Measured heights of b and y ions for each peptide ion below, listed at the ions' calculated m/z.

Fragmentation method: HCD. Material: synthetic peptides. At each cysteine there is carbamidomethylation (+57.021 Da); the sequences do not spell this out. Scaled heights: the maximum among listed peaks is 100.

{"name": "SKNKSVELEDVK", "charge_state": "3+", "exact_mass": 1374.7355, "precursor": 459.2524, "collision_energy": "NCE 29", "mass": [147.113, 216.134, 246.181, 273.156, 302.171, 322.690, 330.177, 361.208, 387.211, 416.227, 443.753, 458.272, 490.251, 508.275, 523.790, 545.304, 565.788, 580.812, 603.335, 644.373, 644.859, 732.377, 773.415, 831.446, 886.499, 918.478, 1046.573], "RelativeIntensity": [36.0, 16.0, 100.0, 4.0, 9.0, 6.0, 5.0, 27.0, 5.0, 4.0, 5.0, 8.0, 49.0, 2.0, 5.0, 20.0, 4.0, 3.0, 78.0, 17.0, 2.0, 70.0, 19.0, 8.0, 3.0, 7.0, 4.0], "ion": ["y1", "b2", "y2", "b5^2", "y5^2", "b6^2", "b3", "y3", "b7^2", "y7^2", "b8^2", "b4", "y4", "b9^2", "y9^2", "b5", "b10^2", "y10^2", "y5", "b6", "y11^2", "y6", "b7", "y7", "b8", "y8", "y9"]}

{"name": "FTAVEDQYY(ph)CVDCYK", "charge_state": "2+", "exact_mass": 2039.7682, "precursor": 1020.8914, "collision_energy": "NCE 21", "mass": [249.123, 310.176, 320.160, 419.229, 470.207, 548.271, 585.234, 663.298, 684.302, 791.357, 811.781, 844.333, 861.315, 896.833, 947.357, 1197.450, 1250.426, 1378.484, 1456.549, 1493.511, 1622.554], "RelativeIntensity": [8.0, 9.0, 34.0, 48.0, 36.0, 32.0, 79.0, 27.0, 10.0, 8.0, 26.0, 59.0, 43.0, 100.0, 11.0, 10.0, 37.0, 13.0, 15.0, 82.0, 68.0], "ion": ["b2", "y2", "b3", "b4", "y3", "b5", "y4", "b6", "y5", "b7", "y11^2", "y6", "y12^2", "y13^2", "y14^2", "b9", "y8", "y9", "b11", "y10", "y11"]}

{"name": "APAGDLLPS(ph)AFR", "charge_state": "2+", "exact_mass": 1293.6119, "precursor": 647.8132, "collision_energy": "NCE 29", "mass": [169.097, 175.119, 240.134, 297.156, 322.187, 393.224, 412.183, 525.267, 612.295, 638.351, 657.276, 770.360, 883.444, 1055.492, 1126.529], "RelativeIntensity": [100.0, 31.0, 38.0, 14.0, 9.0, 10.0, 41.0, 47.0, 69.0, 98.0, 59.0, 35.0, 20.0, 33.0, 36.0], "ion": ["b2", "y1", "b3", "b4", "y2", "y3", "b5", "b6", "y11^2", "b7", "y5", "y6", "y7", "y9", "y10"]}

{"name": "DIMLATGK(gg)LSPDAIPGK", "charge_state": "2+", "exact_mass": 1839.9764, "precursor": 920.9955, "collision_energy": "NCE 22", "mass": [147.113, 229.118, 301.187, 360.159, 414.271, 473.243, 485.308, 544.280, 645.328, 649.359, 684.878, 697.388, 702.349, 714.364, 741.420, 784.420, 806.940, 863.482, 897.504, 944.487, 1057.571, 1139.642, 1144.603, 1196.663, 1297.711, 1356.683, 1368.748, 1427.720, 1481.832, 1540.804], "RelativeIntensity": [2.0, 3.0, 100.0, 10.0, 5.0, 8.0, 4.0, 9.0, 7.0, 2.0, 5.0, 14.0, 2.0, 1.0, 8.0, 16.0, 9.0, 2.0, 12.0, 7.0, 9.0, 4.0, 10.0, 13.0, 13.0, 3.0, 10.0, 4.0, 2.0, 49.0], "ion": ["y1", "b2", "y3", "b3", "y4", "b4", "y5", "b5", "b6", "y12^2", "y13^2", "y7", "b7", "b13^2", "y14^2", "y8", "y15^2", "y16^2", "y9", "b8", "b9", "y10", "b10", "y11", "y12", "b12", "y13", "b13", "y14", "b14"]}

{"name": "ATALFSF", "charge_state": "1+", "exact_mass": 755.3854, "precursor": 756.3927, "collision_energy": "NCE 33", "mass": [166.086, 173.092, 244.129, 253.118, 357.213, 400.187, 504.282, 591.314], "RelativeIntensity": [19.2, 23.1, 92.3, 65.4, 100.0, 23.1, 19.2, 3.8], "ion": ["y1", "b2", "b3", "y2", "b4", "y3", "b5", "b6"]}

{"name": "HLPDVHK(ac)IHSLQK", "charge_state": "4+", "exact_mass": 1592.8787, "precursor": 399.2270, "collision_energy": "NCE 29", "mass": [147.113, 251.150, 275.171, 306.677, 344.870, 363.219, 373.873, 377.893, 402.884, 435.235, 448.272, 448.586, 463.230, 475.287, 516.801, 560.307, 562.298, 566.335, 612.346, 623.849, 672.375, 725.430, 869.463, 895.536], "RelativeIntensity": [16.0, 100.0, 5.0, 4.0, 40.0, 5.0, 8.0, 39.0, 7.0, 8.0, 16.0, 18.0, 32.0, 13.0, 26.0, 5.0, 7.0, 5.0, 9.0, 4.0, 3.0, 5.0, 2.0, 2.0], "ion": ["y1", "b2", "y2", "y5^2", "y8^3", "y6^2", "b9^3", "y9^3", "b10^3", "b7^2", "y7^2", "y11^3", "b4", "y4", "y8^2", "b9^2", "b5", "y9^2", "y5", "y10^2", "y11^2", "y6", "b7", "y7"]}

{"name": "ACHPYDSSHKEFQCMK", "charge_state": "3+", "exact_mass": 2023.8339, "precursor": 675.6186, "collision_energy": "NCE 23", "mass": [232.075, 369.134, 592.251, 641.289, 744.277, 828.861, 842.354, 897.390], "RelativeIntensity": [14.3, 35.7, 14.3, 28.6, 14.3, 100.0, 7.1, 42.8], "ion": ["b2", "b3", "b10^2", "y10^2", "b6", "y13^2", "y6", "y14^2"]}

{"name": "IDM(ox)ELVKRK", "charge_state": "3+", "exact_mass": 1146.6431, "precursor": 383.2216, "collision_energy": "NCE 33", "mass": [147.113, 229.118, 265.692, 303.214, 322.234, 386.756, 431.309, 460.273, 501.276, 505.196, 517.787, 530.377, 643.461, 772.504], "RelativeIntensity": [79.0, 8.6, 7.4, 30.9, 9.9, 19.8, 56.8, 38.3, 8.6, 14.8, 62.9, 85.2, 74.1, 100.0], "ion": ["y1", "b2", "y4^2", "y2", "y5^2", "y6^2", "y3", "y7^2", "b8^2", "b4", "y8^2", "y4", "y5", "y6"]}

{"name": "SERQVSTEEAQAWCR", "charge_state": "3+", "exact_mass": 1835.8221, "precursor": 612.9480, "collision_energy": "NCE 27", "mass": [175.119, 217.082, 261.118, 296.637, 300.659, 335.150, 344.175, 360.666, 373.183, 394.698, 396.185, 459.220, 501.242, 521.229, 523.741, 559.260, 592.266, 600.310, 623.289, 658.807, 687.342, 720.325, 788.390, 791.362, 810.881, 917.432, 920.404, 1046.475, 1049.447, 1117.512, 1150.495, 1245.571, 1316.608], "RelativeIntensity": [15.0, 2.0, 3.0, 2.0, 2.0, 27.0, 3.0, 5.0, 3.0, 3.0, 5.0, 13.0, 8.0, 76.0, 26.0, 14.0, 100.0, 38.0, 8.0, 11.0, 26.0, 72.0, 22.0, 41.0, 2.0, 30.0, 26.0, 27.0, 8.0, 21.0, 2.0, 3.0, 2.0], "ion": ["y1", "b2", "y3^2", "y4^2", "b5^2", "y2", "b6^2", "y5^2", "b3", "b7^2", "y6^2", "b8^2", "b4", "y3", "b9^2", "b10^2", "y4", "b5", "b11^2", "b12^2", "b6", "y5", "b7", "y6", "y13^2", "b8", "y7", "b9", "y8", "b10", "y9", "b11", "b12"]}

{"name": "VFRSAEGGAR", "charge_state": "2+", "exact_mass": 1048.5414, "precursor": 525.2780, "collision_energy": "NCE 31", "mass": [175.119, 360.199, 402.210, 403.245, 489.242, 560.279, 647.311, 690.357, 747.378, 804.400, 875.437], "RelativeIntensity": [99.0, 100.0, 16.0, 38.0, 21.0, 33.0, 75.0, 84.0, 18.0, 17.0, 59.0], "ion": ["y1", "y4", "y8^2", "b3", "y5", "y6", "y7", "b6", "b7", "b8", "b9"]}

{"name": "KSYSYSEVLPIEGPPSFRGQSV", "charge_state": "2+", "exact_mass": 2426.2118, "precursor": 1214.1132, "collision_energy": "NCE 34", "mass": [216.134, 379.198, 466.230, 546.299, 629.293, 685.857, 693.368, 716.325, 780.400, 845.368, 877.453, 944.436, 974.505, 981.502, 1031.527, 1057.520, 1112.058, 1154.573, 1160.569, 1267.657, 1273.654, 1370.706, 1396.699, 1483.790, 1582.859], "RelativeIntensity": [4.0, 7.0, 7.0, 6.0, 13.0, 2.0, 4.0, 6.0, 2.0, 21.0, 7.0, 36.0, 26.0, 2.0, 67.0, 34.0, 1.0, 3.0, 20.0, 3.0, 4.0, 100.0, 1.0, 14.0, 2.0], "ion": ["b2", "b3", "b4", "y5", "b5", "y13^2", "y6", "b6", "y7", "b7", "y8", "b8", "y9", "y18^2", "y10", "b9", "b20^2", "b10", "y11", "b11", "y12", "y13", "b12", "y14", "y15"]}

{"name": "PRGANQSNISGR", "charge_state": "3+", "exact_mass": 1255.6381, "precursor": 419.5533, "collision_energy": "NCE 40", "mass": [156.095, 175.119, 232.140, 248.635, 254.161, 311.183, 319.172, 382.220, 432.257, 496.263, 546.299, 624.321, 633.331], "RelativeIntensity": [3.0, 51.0, 25.0, 26.0, 21.0, 7.0, 100.0, 40.0, 32.0, 57.0, 30.0, 10.0, 13.0], "ion": ["b3^2", "y1", "y2", "b5^2", "b2", "b3", "y3", "b4", "y4", "b5", "y5", "b6", "y6"]}

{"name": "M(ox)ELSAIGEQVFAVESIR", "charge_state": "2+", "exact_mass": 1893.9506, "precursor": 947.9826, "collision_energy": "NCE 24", "mass": [175.119, 277.085, 288.203, 375.235, 390.169, 477.201, 504.278, 548.238, 603.346, 661.323, 674.383, 718.344, 809.944, 821.452, 847.387, 920.520, 975.445, 1048.579, 1074.514, 1177.621, 1221.582, 1234.643, 1292.619, 1347.727, 1391.688, 1418.764, 1505.796, 1520.730, 1618.880], "RelativeIntensity": [9.0, 27.0, 3.0, 13.0, 43.0, 15.0, 25.0, 26.0, 11.0, 32.0, 21.0, 4.0, 20.0, 25.0, 6.0, 9.0, 4.0, 16.0, 9.0, 11.0, 3.0, 100.0, 2.0, 46.0, 6.0, 17.0, 23.0, 3.0, 5.0], "ion": ["y1", "b2", "y2", "y3", "b3", "b4", "y4", "b5", "y5", "b6", "y6", "b7", "y15^2", "y7", "b8", "y8", "b9", "y9", "b10", "y10", "b11", "y11", "b12", "y12", "b13", "y13", "y14", "b14", "y15"]}

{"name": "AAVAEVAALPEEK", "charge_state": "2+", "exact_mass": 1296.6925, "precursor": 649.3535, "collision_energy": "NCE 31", "mass": [143.081, 147.113, 242.150, 276.155, 313.187, 405.198, 442.230, 502.251, 541.298, 612.335, 615.335, 683.372, 686.372, 757.409, 796.456, 856.477, 985.520, 1056.557, 1155.626], "RelativeIntensity": [12.0, 2.0, 43.0, 10.0, 18.0, 2.0, 28.0, 100.0, 11.0, 7.0, 21.0, 6.0, 32.0, 59.0, 1.0, 37.0, 27.0, 33.0, 4.0], "ion": ["b2", "y1", "b3", "y2", "b4", "y3", "b5", "y4", "b6", "b7", "y5", "b8", "y6", "y7", "b9", "y8", "y9", "y10", "y11"]}